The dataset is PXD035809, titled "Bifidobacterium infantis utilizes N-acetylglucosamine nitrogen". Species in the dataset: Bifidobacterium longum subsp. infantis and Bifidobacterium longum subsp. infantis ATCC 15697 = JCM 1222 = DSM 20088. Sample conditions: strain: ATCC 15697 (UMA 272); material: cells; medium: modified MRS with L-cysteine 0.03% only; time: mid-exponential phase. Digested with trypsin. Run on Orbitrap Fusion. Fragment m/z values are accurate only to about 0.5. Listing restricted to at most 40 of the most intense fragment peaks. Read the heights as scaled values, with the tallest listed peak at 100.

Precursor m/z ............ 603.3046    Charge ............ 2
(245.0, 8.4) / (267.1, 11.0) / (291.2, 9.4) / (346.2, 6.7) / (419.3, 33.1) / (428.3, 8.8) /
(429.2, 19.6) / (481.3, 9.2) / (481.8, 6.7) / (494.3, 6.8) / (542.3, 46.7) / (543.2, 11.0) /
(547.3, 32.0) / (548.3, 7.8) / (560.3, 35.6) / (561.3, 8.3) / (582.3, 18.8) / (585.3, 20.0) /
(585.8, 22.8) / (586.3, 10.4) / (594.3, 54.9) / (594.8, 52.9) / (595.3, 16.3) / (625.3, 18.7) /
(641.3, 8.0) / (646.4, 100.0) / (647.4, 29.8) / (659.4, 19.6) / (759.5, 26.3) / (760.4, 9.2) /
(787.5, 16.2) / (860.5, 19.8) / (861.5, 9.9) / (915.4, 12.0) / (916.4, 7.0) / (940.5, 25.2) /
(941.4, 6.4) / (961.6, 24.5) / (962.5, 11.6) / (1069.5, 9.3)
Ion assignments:
- 291.2: y3+
- 419.3: y5+
- 547.3: y6+
- 646.4: y7+
- 759.5: y8+
- 860.5: y9+
- 961.6: y10+
- 481.3: y10++
- 245.0: b2+
- 346.2: b3+
- 560.3: b5+
- 659.4: b6+
- 787.5: b7+
- 915.4: b9+
- 429.2: b4-H2O+
- 542.3: b5-H2O+
- 641.3: b6-H2O+
- 594.3: parent-H2O++
- 543.2: b5-H2O+ 13C
- 548.3: y6+ 13C
- 561.3: b5+ 13C
- 647.4: y7+ 13C
- 760.4: y8+ 13C
- 861.5: y9+ 13C
- 916.4: b9+ 13C
- 962.5: y10+ 13C
Top candidate: DETTIVQGAGSK (prob. 0.99)
Mods: none
Chemical formula: C49H84N14O21
Matched intensity: 71%
Cleavages seen: 7 of 11
Protein match: Chaperonin GroEL (groEL, B7GPR8)
Residues: 326-337
Protein's organism: Bifidobacterium longum
Observed mass: 1204.595 Da
Stretches of unproven order: D1-E2, G8-A9, G10-K12